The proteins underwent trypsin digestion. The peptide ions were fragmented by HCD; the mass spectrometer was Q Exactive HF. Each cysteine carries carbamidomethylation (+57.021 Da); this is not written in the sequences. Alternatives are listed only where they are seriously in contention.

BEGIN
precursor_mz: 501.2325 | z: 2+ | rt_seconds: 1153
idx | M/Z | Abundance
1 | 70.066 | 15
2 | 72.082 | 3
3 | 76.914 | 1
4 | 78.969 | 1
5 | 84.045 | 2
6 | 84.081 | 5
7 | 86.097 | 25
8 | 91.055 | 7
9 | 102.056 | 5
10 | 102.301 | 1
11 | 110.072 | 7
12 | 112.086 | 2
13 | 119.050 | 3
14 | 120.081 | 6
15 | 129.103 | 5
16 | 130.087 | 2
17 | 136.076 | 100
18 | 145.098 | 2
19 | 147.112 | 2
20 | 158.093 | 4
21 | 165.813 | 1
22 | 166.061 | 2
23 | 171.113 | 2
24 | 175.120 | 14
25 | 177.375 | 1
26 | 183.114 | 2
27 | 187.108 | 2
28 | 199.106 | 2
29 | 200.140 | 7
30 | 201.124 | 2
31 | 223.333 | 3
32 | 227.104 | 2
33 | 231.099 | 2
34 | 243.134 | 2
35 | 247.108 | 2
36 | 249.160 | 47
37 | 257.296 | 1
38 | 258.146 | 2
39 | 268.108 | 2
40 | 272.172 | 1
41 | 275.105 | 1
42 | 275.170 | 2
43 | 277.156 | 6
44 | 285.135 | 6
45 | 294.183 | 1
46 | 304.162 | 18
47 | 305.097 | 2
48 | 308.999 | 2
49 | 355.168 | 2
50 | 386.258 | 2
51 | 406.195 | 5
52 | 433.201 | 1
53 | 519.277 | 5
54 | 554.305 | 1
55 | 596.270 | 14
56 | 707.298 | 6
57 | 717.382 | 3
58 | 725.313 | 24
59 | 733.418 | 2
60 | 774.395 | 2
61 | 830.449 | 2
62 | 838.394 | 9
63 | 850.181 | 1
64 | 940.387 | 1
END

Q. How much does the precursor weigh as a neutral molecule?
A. Using (m/z − 1.00728) × 2, the mass is 1000.450 Da.

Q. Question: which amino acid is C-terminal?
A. Residue: arginine (R).

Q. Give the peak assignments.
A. 175.12 = y(1)+ +R, 304.16 = y(2)+ +E, 433.20 = y(3)+ +E, 596.27 = y(4)+ +Y, 725.31 = y(5)+ +E, 838.39 = y(6)+ +L, 277.16 = b(2)+ +YL, 406.20 = b(3)+ +E, 158.09 = y(1)-NH3+, 707.30 = y(5)-H2O+, 249.16 = a(2)+, 243.13 = internal LE, 84.05 = immonium E-H2O, 86.10 = immonium L/I, 102.06 = immonium E, 112.09 = immonium R-NH3, 136.08 = immonium Y

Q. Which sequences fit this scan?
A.
1. YLEYEER: 0.99

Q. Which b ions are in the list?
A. b2 and b3.

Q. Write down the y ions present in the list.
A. y1, y2, y3, y4, y5 and y6.